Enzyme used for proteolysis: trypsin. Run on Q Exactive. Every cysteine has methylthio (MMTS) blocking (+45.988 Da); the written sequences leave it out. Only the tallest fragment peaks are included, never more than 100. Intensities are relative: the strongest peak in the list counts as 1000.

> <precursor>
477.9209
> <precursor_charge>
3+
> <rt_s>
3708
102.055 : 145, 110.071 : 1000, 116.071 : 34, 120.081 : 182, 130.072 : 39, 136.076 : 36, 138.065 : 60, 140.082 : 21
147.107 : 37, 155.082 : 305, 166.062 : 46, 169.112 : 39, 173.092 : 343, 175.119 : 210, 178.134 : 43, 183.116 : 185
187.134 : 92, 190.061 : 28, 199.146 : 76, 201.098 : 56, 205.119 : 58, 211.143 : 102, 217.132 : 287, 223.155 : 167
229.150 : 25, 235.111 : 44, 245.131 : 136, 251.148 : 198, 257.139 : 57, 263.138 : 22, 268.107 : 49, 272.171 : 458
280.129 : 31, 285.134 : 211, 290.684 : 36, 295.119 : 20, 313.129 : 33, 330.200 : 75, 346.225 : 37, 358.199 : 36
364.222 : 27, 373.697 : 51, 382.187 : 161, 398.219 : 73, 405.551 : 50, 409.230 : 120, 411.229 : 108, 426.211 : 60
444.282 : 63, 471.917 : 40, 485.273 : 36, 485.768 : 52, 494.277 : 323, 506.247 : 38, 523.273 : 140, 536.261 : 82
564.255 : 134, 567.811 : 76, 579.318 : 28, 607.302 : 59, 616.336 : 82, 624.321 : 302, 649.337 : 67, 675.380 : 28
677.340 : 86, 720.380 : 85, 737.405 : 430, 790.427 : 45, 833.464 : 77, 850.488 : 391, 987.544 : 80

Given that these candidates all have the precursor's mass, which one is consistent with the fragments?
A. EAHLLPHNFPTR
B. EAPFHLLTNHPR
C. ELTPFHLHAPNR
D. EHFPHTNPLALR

B = EAPFHLLTNHPR. b and y ions with a match: 2 for A, 12 for B, 1 for C and 1 for D.

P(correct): 0.99
Marked peaks:
102.06 → a1
110.07 → imm(H)
120.08 → imm(F)
173.09 → a2
175.12 → y1
205.12 → y3^2
223.16 → HL-CO internal
251.15 → HL internal
257.14 → FH-CO internal
272.17 → y2
280.13 → b3-H2O
285.13 → FH internal
382.19 → PFH internal
398.22 → FHL internal
409.23 → y3
411.23 → y10^3
471.92 → precursor-H2O^3
485.27 → y8-H2O^2
485.77 → y8-NH3^2
494.28 → y8^2
506.25 → y4-NH3
523.27 → y4
564.26 → b5-H2O
567.81 → y9^2
616.34 → y10^2
624.32 → y5
677.34 → b6-H2O
720.38 → y6-NH3
737.41 → y6
790.43 → b7-H2O
833.46 → y7-NH3
850.49 → y7
987.54 → y8